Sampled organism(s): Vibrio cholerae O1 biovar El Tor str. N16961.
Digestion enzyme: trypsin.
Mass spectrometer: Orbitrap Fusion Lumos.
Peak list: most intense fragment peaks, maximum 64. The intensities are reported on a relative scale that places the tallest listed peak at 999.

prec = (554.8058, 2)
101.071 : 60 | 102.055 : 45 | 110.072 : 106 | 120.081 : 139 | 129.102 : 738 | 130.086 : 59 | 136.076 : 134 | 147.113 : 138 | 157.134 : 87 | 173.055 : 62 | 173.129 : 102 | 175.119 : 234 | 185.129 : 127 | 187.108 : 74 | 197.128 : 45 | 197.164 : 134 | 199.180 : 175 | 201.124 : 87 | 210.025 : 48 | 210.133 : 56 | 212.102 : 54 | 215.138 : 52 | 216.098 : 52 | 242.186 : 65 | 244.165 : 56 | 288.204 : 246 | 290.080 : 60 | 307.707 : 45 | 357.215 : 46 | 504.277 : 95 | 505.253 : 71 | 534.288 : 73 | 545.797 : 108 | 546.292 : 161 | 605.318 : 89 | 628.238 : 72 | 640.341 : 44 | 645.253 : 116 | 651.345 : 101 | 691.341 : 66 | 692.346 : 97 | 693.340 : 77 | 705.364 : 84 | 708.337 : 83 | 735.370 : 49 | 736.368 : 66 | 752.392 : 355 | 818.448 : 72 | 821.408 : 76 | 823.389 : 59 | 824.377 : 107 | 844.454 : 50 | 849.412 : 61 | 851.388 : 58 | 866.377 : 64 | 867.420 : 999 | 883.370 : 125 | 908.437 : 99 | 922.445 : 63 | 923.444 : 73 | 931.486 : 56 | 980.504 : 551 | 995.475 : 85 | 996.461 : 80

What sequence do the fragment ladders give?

Precursor m/z = 554.8058, charge = 2+, neutral mass = 1107.597 Da.

Start at 19.018 (water plus a proton) and follow the y series from the C-terminus:
y1 175.119: +156.101 = R
y2 288.204: +113.085 = L/I
y4 504.277: +216.073 = a mass that would fit D + T, or E + S
y5 651.345: +147.068 = F
y6 752.392: +101.047 = T
y7 867.420: +115.028 = D
y8 980.504: +113.084 = L/I
From the end of the y ladder to the whole peptide (MH+): 128.10 = K

b ladder from the N-terminus, baseline proton = 1.007:
b2 242.186: +241.179 = a mass that would fit K + L/I
b3 357.215: +115.029 = D
b? 821.408: +464.193 = a gap (residues unknown)
Last b ion to whole peptide (MH+, less water): 269.19 = a mass that would fit L/I + R

From these steps alone: KLDTF<gap 216.073>LR. Read L as L or I.

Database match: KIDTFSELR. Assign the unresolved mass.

- SE: calculated 216.075, observed 216.073
Total: 1107.592 Da calculated, 1107.597 Da from the precursor.

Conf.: confident
Fragment ions: y1 (175.119) | y2 (288.204) | y4 (504.277) | y5 (651.345) | y6 (752.392) | y7 (867.420) | y8 (980.504) | b2 (242.186) | b3 (357.215) | b7 (821.408) | y6-NH3 (735.370) | y7-H2O (849.412) | parent-H2O++ (545.797) | parent-NH3++ (546.292) | imm(E) (102.055) | imm(F) (120.081)